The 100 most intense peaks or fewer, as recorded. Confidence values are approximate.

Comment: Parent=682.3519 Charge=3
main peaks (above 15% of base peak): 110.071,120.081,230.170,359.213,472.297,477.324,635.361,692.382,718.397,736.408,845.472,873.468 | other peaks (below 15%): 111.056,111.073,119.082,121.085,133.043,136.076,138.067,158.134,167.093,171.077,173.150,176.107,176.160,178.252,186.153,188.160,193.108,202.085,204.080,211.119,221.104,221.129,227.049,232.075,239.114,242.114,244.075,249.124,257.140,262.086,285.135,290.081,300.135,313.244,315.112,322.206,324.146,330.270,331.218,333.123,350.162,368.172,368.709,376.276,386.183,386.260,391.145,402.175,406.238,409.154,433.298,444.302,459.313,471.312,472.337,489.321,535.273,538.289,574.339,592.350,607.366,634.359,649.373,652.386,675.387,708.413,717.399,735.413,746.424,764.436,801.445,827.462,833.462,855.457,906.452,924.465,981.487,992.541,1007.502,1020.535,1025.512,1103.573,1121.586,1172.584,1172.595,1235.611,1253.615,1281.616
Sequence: [+229.1629]-EIYTHFTC[+57.0215]ATDTK[+229.1629] (prob. 0.99)
Modified residues: a TMT 6/10/11-plex tag on the N-terminus, carbamidomethylation on C8 and a TMT 6/10/11-plex tag on K13; Formula: C85[13C]8H143N19[15N]2O28S; Explained intensity: 89%; Backbone bonds with an ion: 11 of 12; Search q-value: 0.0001; Neutral mass: 2044.034 Da; Residues whose order the peaks leave open: A9-T10
Annotated peaks: 376.28 y1, 477.32 y2, 592.35 y3, 764.44 y5, 924.47 y6, 1025.51 y7, 1172.58 y8, 359.21 b1, 472.30 b2, 635.36 b3, 736.41 b4, 873.47 b5, 1020.54 b6, 1121.59 b7, 1281.62 b8, 459.31 y2-H2O, 574.34 y3-H2O, 675.39 y4-H2O, 746.42 y5-H2O, 906.45 y6-H2O, 1007.50 y7-H2O, 718.40 b4-H2O, 855.46 b5-H2O, 1103.57 b7-H2O, 331.22 a1, 444.30 a2, 607.37 a3, 708.41 a4, 845.47 a5, 992.54 a6, 1253.62 a8, 204.08 C[+57.0215]A-CO internal, 211.12 TH-CO internal, 221.10 TH-H2O internal, 221.13 FT-CO internal, 232.08 C[+57.0215]A internal, 239.11 TH internal, 244.08 TC[+57.0215]-H2O internal, 249.12 FT internal, 257.14 HF-CO internal, 262.09 TC[+57.0215] internal, 285.14 HF internal, 315.11 TC[+57.0215]A-H2O internal, 333.12 TC[+57.0215]A internal, 368.17 THF-H2O internal, 386.18 THF internal, 391.15 FTC[+57.0215]-H2O internal, 402.18 YTH internal, 409.15 FTC[+57.0215] internal, 110.07 imm. H, 120.08 imm. F, 133.04 imm. C(cam), 136.08 imm. Y, 230.17 intact tag, 111.07 imm. H+i, 121.09 imm. F+i

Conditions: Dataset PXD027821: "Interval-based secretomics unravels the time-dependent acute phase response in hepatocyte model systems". Organism(s): Homo sapiens. The sample: material: secretome (cell culture supernatant). For digestion, trypsin was used. Measured on Q Exactive.